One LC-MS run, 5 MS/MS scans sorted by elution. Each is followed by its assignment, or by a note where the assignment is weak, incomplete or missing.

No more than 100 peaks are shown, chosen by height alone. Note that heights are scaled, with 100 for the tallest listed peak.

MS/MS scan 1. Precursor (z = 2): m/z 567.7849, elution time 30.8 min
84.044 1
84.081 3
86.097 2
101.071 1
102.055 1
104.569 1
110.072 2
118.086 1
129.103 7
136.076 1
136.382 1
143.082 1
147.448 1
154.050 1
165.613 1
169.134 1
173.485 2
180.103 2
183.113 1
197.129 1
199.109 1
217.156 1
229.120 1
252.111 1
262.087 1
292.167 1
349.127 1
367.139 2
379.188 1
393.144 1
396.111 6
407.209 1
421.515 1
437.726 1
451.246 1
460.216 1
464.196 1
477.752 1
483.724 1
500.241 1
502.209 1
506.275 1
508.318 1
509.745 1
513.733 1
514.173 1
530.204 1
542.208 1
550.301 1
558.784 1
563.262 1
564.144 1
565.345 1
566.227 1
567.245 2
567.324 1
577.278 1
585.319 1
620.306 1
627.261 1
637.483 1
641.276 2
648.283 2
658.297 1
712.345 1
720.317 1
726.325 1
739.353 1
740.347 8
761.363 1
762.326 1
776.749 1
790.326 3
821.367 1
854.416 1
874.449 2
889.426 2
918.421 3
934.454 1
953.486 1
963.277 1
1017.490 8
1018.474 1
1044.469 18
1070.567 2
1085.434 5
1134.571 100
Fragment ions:
84.08,immonium K-NH3
86.10,immonium L/I
110.07,immonium H
118.09,y1
136.08,immonium Y
197.13,b2-CH4SO
217.16,y2
437.73,y7^2
500.24,b8-H2O^2
508.32,y4
558.78,parent-H2O^2
563.26,b5-CH4SO
627.26,b5
726.33,b6-CH4SO
762.33,a6
790.33,b6
874.45,y7
918.42,b7
953.49,b8-CH4SO
1017.49,b8
1134.57,parent
Candidate: LM[Oxidation]HNDYKVV [fairly confident]
Backbone bonds with an ion: 5 of 8

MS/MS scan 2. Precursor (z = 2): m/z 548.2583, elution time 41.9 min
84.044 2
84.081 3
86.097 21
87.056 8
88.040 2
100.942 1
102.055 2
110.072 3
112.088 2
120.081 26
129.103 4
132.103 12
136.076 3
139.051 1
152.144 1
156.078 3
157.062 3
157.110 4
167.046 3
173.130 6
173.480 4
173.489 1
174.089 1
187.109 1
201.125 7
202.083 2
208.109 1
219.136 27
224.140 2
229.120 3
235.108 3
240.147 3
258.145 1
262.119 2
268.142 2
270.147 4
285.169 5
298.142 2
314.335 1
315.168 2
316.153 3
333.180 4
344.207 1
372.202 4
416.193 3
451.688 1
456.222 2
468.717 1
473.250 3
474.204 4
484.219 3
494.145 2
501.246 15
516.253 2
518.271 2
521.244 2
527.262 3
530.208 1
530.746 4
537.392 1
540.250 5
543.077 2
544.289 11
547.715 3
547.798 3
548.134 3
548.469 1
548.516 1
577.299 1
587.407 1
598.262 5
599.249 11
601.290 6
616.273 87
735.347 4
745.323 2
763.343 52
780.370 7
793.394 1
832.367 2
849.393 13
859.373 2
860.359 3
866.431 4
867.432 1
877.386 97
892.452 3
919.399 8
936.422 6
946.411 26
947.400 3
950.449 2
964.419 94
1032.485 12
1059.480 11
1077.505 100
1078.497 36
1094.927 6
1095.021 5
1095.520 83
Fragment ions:
84.04,immonium E-H2O
86.10,immonium L/I
87.06,immonium N
88.04,immonium D
102.06,immonium E
112.09,immonium R-NH3
120.08,immonium F
132.10,y1
174.09,internal NS-CO
201.13,y2-H2O
202.08,internal NS
219.14,y2
262.12,internal FN
268.14,b2-NH3
285.17,b2
315.17,y3-H2O
316.15,y3-NH3
333.18,y3
344.21,a3
372.20,b3
473.25,a4
474.20,b8-NH3^2
484.22,b4-NH3
501.25,b4
598.26,b5-H2O
599.25,b5-NH3
616.27,b5
735.35,a6
763.34,b6
849.39,a7
859.37,b7-H2O
860.36,b7-NH3
877.39,b7
936.42,a8
946.41,b8-H2O
947.40,b8-NH3
964.42,b8
1095.52,parent
Candidate: RQSEDFNSL [confident]
Backbone bonds with an ion: 7 of 8
Protein's organism: Homo sapiens

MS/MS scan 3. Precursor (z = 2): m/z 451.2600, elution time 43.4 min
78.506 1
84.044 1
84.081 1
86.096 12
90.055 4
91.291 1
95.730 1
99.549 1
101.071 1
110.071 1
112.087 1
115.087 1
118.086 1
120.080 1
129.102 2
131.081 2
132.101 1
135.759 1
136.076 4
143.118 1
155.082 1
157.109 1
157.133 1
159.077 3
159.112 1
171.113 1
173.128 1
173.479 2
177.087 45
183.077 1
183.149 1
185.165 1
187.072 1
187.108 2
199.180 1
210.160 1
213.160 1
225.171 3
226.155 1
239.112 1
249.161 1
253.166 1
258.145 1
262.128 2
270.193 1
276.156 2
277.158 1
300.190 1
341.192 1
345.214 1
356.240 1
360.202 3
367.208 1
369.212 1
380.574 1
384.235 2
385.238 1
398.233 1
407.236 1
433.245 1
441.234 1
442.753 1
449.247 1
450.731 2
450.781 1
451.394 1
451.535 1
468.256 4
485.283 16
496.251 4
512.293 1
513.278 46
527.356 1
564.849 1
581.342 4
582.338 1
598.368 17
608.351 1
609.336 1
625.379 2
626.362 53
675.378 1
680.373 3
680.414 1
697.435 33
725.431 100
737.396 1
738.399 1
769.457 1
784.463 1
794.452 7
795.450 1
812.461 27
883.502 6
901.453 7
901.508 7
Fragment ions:
84.04,immonium E-H2O
86.10,immonium L/I
90.06,y1
112.09,immonium R-NH3
143.12,internal LG-CO
159.08,y2-H2O
159.11,internal VS-CO
171.11,internal LG
177.09,y2
185.17,internal IV-CO
187.07,internal GE
187.11,internal VS
213.16,internal IV
253.17,b2-NH3
258.15,y3-H2O
270.19,b2
276.16,y3
277.16,y3 iso1
300.19,internal IVS
356.24,a4
367.21,b4-NH3
384.24,b4
385.24,b4 iso1
485.28,a5
496.25,b5-NH3
513.28,b5
598.37,a6
608.35,b6-H2O
609.34,b6-NH3
626.36,b6
697.44,a7
725.43,b7
784.46,a8
794.45,b8-H2O
795.45,b8-H2O iso1
812.46,b8
901.51,parent
Candidate: RLGGEIVSA [leaning]; alternatively RLQDIVSA [doubtful]

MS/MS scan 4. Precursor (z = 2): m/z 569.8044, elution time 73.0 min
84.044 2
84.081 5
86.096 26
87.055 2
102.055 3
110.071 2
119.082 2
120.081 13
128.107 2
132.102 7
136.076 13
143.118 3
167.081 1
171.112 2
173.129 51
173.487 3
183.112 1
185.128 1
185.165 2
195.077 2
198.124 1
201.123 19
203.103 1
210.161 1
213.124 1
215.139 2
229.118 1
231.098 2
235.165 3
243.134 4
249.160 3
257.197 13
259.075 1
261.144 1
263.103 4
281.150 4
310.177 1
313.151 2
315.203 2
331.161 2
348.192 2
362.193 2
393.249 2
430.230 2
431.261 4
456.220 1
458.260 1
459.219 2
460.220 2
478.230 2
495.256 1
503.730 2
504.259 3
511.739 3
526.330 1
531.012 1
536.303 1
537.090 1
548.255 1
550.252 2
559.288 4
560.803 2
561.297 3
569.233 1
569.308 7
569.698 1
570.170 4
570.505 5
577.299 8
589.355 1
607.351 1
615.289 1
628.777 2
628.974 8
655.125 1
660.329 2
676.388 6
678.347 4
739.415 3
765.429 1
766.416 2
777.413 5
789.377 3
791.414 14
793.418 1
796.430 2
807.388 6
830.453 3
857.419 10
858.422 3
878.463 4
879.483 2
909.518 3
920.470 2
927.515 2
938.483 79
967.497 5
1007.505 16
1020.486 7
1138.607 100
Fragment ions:
84.04,immonium E-H2O
84.08,immonium K-NH3
86.10,immonium L/I
102.06,immonium E
120.08,immonium F
132.10,y1
173.13,a2
183.11,b2-H2O
201.12,b2
203.10,internal TE-CO
231.10,internal TE
243.13,y2-H2O
261.14,y2
263.10,internal FD
315.20,internal SKV
331.16,b6-NH3^2
348.19,b3
362.19,y3
430.23,internal DSKV
458.26,internal KVTE
478.23,internal FDSK
495.26,b9-H2O^2
504.26,b9^2
550.25,b5
560.80,parent-H2O^2
589.36,y5
660.33,b6-H2O
676.39,y6
678.35,b6
777.41,b7
791.41,y7
878.46,b8
920.47,y8-H2O
938.48,y8
1007.51,b9
1138.61,parent
Candidate: SIFDSKVTEI [confident]
Backbone bonds with an ion: 8 of 9
Protein's organism: Homo sapiens

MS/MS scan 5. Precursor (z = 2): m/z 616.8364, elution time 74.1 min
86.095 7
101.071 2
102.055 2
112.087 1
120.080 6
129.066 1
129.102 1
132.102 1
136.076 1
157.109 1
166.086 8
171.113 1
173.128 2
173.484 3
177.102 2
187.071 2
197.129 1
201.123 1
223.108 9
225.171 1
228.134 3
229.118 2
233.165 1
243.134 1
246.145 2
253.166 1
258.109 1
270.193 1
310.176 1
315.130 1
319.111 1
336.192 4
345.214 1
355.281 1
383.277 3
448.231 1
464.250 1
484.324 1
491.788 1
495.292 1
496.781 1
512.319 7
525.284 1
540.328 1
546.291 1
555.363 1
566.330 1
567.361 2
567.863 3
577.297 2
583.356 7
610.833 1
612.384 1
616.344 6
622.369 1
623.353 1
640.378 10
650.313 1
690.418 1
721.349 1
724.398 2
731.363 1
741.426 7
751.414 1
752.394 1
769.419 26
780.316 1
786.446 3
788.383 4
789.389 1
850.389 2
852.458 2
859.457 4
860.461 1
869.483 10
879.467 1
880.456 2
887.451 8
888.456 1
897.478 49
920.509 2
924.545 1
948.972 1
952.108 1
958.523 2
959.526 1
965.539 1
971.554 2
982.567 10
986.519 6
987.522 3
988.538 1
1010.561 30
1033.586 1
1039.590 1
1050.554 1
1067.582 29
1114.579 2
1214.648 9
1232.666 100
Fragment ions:
86.10,immonium L/I
101.07,immonium Q
102.06,immonium E
112.09,immonium R-NH3
120.08,immonium F
129.07,internal AG
166.09,y1
171.11,internal LG
187.07,internal GE
223.11,y2
243.13,internal IE
253.17,b2-NH3
258.11,internal EQ
270.19,b2
315.13,internal GEQ
336.19,y3
355.28,a3
383.28,b3
464.25,y4
484.32,a4
495.29,b4-NH3
496.78,b9-H2O^2
512.32,b4
555.36,a5
566.33,b5-NH3
583.36,b5
612.38,a6
622.37,b6-H2O
623.35,b6-NH3
640.38,b6
650.31,y6
721.35,y7
741.43,a7
751.41,b7-H2O
752.39,b7-NH3
769.42,b7
850.39,y8
869.48,a8
879.47,b8-H2O
880.46,b8-NH3
897.48,b8
982.57,a9
1010.56,b9
1039.59,a10
1050.55,b10-NH3
1067.58,b10
1232.67,parent
Candidate: RLIEAGEQLGF [confident]
Backbone bonds with an ion: 9 of 10
Protein's organism: Homo sapiens
Another precursor seems to contribute: RQYPWGVVQV [z=2] - y2 246.15, y3 345.21, b3 448.23, b5 731.36, b6 788.38, b7 887.45, b8 986.52, b9 1114.58

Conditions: This sample is of Homo sapiens origin. The study characterises the HLA class I immunopeptidome of an Ewing sarcoma cell line expressing HLA-A*02:01 to find presented epitopes of the tumour-associated antigen LOXHD1. Cells were analysed before and after interferon gamma exposure, and the eluted peptides were fractionated into pools before LC-MS. The sample: run type: fraction series; strain: SK-N-MC expressing HLA-A*02:01; material: cells; health: Ewing sarcoma; treatment: untreated; extract: HLA class I peptides (bb7.2 immunoprecipitation); fraction: 5. The spectra come from peptides that were not subjected to protease digestion. What were the spectra measured on? Orbitrap Fusion.